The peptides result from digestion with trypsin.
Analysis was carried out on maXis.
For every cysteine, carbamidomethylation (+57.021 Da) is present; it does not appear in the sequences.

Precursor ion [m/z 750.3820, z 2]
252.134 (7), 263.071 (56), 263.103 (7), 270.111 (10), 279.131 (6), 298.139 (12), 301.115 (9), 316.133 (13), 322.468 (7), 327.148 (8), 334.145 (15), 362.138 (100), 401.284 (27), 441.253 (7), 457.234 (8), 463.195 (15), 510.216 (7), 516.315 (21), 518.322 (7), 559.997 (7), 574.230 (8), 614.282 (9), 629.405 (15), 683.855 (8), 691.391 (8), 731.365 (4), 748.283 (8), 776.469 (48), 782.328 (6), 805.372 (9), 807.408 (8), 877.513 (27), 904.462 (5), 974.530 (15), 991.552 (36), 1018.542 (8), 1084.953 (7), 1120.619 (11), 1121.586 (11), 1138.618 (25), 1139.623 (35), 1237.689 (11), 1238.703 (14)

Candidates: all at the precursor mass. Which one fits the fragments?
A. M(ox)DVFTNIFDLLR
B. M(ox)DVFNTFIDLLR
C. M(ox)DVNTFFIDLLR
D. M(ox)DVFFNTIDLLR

Candidate B.

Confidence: 99%
Fragment matches: b3 = 362.138, b2 = 263.071, y6 = 776.469, y8 = 991.552, y9 M+1 = 1139.623, y3 = 401.284, y7 = 877.513, y9 = 1138.618, y4 = 516.315, a3 = 334.145, y8-NH3 = 974.530, y5 = 629.405, y10 M+1 = 1238.703, b3-CH4SO = 298.139, y10 = 1237.689, y9-NH3 = 1121.586, y9-H2O = 1120.619